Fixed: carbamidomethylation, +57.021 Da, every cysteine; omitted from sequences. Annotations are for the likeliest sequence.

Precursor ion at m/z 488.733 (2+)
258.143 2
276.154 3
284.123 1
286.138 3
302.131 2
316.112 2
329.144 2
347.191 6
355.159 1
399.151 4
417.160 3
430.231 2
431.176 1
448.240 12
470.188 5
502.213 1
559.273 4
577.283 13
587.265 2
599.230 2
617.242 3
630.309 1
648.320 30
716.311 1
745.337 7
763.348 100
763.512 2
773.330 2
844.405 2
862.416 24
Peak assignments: 258.143 (y(2)-H2O); 276.154 (y(2)); 286.138 (internal VDA); 316.112 (internal DAE); 329.144 (b(3)); 347.191 (y(3)); 417.160 (internal DAET); 430.231 (y(4)-H2O); 431.176 (internal ETAE); 448.240 (y(4)); 559.273 (y(5)-H2O); 577.283 (y(5)); 630.309 (y(6)-H2O); 648.320 (y(6)); 745.337 (y(7)-H2O); 763.348 (y(7)); 844.405 (y(8)-H2O); 862.416 (y(8))
Possible sequences:
* (+43.01)-AVDAETAEK (0.85)
* anything else (0.15)
Molecular formula: C39H65N11O18; Theoretical neutral mass: 975.4509 Da; Share of listed intensity explained: 89%; Bond coverage: 7 of 8; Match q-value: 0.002; Measured neutral mass: 975.451 Da

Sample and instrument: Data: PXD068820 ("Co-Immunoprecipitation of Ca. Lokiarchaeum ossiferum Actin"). Species sampled: Candidatus Lokiarchaeum ossiferum. Experimental condition: material: formaldehyde-crosslinked cell lysate; treatment: anti-Lokiactin antibody pull-down; extract: immunoprecipitation, on-bead digest. The peptides come from proteins digested with trypsin. The mass spectrometer was timsTOF HT.